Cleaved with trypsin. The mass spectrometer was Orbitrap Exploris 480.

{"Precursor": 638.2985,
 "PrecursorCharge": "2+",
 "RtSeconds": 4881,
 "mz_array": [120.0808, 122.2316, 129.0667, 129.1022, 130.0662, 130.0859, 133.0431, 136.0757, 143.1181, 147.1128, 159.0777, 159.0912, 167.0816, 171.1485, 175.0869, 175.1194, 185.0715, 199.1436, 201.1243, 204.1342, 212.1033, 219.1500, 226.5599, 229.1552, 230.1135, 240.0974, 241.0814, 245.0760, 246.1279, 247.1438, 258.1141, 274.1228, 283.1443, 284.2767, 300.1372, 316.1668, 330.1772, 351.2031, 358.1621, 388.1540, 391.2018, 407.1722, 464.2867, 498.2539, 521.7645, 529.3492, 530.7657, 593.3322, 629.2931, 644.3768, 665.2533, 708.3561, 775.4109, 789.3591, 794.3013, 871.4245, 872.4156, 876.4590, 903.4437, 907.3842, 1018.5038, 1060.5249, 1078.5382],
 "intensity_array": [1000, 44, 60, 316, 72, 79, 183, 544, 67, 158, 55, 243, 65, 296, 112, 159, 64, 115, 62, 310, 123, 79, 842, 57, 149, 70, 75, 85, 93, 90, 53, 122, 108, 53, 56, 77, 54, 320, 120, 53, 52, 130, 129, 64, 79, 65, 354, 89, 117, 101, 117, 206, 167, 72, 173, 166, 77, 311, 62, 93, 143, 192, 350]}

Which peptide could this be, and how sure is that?
QEFYDELFGK [99%]

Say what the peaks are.
- y1, 147.1128
- y2, 204.1342
- y3, 351.2031
- y4, 464.2867
- y5, 593.3322
- y6, 708.3561
- y7, 871.4245
- y1-H2O, 129.1022
- y1-NH3, 130.0859
- b2-H2O, 240.0974
- b2-NH3, 241.0814
- b3-NH3, 388.1540
- b5-H2O, 665.2533
- b6-H2O, 794.3013
- b7-H2O, 907.3842
- a2, 230.1135
- parent-H2O^2, 629.2931
- int. DEL, 358.1621
- imm(F), 120.0808
- imm(Y), 136.0757

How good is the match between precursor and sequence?
The m/z should be 638.2982 in theory, so the error is +0.4 ppm.

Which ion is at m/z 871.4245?
It is y7 at m/z 871.4245: the last 7 residues (YDELFGK), charge 1+.